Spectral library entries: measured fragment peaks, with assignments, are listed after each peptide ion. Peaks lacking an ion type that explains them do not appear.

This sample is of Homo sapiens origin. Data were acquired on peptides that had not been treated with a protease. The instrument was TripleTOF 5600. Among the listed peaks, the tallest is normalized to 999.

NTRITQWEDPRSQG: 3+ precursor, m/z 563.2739
mz 159.093 intens 122 [imm. W]
mz 216.097 intens 26 [b2]
mz 254.162 intens 36 [internal PR]
mz 341.192 intens 19 [internal PRS]
mz 355.170 intens 27 [b3-NH3]
mz 372.198 intens 50 [b3]
mz 430.204 intens 25 [y4-NH3]
mz 450.738 intens 39 [b7++]
mz 469.250 intens 27 [internal PRSQ]
mz 485.283 intens 40 [b4]
mz 487.720 intens 26 [y8++]
mz 515.258 intens 49 [b8++]
mz 527.256 intens 100 [y5-NH3]
mz 544.282 intens 999 [y5]
mz 558.335 intens 23 [a5]
mz 568.317 intens 67 [b5-H2O]
mz 572.773 intens 26 [b9++]
mz 586.332 intens 89 [b5]
mz 642.276 intens 22 [y6-NH3]
mz 659.310 intens 159 [y6]
mz 686.391 intens 68 [a6]
mz 714.387 intens 389 [b6]
mz 788.351 intens 149 [y7]
mz 872.468 intens 44 [a7]
mz 900.461 intens 109 [b7]
mz 974.428 intens 124 [y8]
mz 1029.506 intens 26 [b8]
mz 1144.535 intens 36 [b9]
ID confidence: high

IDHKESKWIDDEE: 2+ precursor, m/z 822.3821
mz 110.072 intens 999 [imm. H]
mz 231.062 intens 291 [internal DD]
mz 245.078 intens 262 [internal DE]
mz 253.088 intens 411 [internal DH]
mz 259.092 intens 779 [y2-H2O]
mz 266.162 intens 532 [internal HK]
mz 345.177 intens 259 [internal KES]
mz 360.105 intens 336 [internal DDE]
mz 366.180 intens 710 [b3]
mz 494.268 intens 542 [b4]
mz 623.313 intens 270 [b5]
mz 626.818 intens 438 [b10++]
mz 708.325 intens 696 [y11++]
mz 748.852 intens 348 [b12++]
mz 813.368 intens 285 [precursor-H2O++]
mz 838.428 intens 397 [b7]
mz 1006.523 intens 302 [b8-H2O]
mz 1024.515 intens 493 [b8]
mz 1137.612 intens 315 [b9]
mz 1150.481 intens 476 [y9]
mz 1278.581 intens 412 [y10]
mz 1496.714 intens 379 [b12]
ID confidence: high